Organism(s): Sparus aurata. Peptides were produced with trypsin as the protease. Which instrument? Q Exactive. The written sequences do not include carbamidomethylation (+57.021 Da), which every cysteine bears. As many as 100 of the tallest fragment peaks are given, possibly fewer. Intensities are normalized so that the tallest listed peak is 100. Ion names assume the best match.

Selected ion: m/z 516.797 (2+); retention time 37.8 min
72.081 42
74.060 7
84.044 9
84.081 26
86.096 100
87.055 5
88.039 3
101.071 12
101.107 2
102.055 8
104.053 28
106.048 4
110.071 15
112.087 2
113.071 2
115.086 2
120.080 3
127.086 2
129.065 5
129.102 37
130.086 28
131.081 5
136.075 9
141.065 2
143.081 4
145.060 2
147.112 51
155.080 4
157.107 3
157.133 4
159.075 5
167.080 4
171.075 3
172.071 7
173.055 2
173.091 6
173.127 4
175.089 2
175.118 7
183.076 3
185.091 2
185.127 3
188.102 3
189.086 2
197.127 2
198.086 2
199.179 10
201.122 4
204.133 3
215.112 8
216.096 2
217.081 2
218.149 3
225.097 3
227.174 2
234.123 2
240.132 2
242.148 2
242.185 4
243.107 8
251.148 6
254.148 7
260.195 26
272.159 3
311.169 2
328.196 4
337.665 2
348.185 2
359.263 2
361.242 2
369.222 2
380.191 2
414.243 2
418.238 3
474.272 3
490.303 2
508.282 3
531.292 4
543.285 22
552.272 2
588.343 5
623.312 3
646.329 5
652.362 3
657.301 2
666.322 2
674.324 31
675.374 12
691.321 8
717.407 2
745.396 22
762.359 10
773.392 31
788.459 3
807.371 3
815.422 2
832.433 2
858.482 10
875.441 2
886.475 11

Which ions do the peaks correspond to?
147.112 -> y1, 260.195 -> y2, 359.263 -> y3, 490.303 -> y4, 414.243 -> b4, 543.285 -> b5, 674.324 -> b6, 337.665 -> b6++, 773.392 -> b7, 886.475 -> b8, 129.102 -> y1-H2O, 130.086 -> y1-NH3, 242.185 -> y2-H2O, 657.301 -> b6-NH3, 646.329 -> a6, 745.396 -> a7, 858.482 -> a8, 508.282 -> parent-NH3++, 131.081 -> int(GT-CO), 141.065 -> int(GT-H2O), 159.075 -> int(GT), 173.127 -> int(TV-CO), 201.122 -> int(TV), 72.081 -> Imm-V, 74.060 -> Imm-T, 84.044 -> Imm-E-H2O, 84.081 -> Imm-K-NH3, 86.096 -> Imm-L/I, 101.107 -> Imm-K, 102.055 -> Imm-E, 104.053 -> Imm-M, 112.087 -> Imm-R-NH3

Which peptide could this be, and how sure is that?
RGTVEMVLK (0.99)

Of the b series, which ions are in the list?
b4, b5, b6, b7 and b8.

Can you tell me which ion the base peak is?
You are looking at Imm-L/I at m/z 86.096, which corresponds to the immonium ion of leucine or isoleucine.

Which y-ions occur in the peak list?
y1, y2, y3 and y4.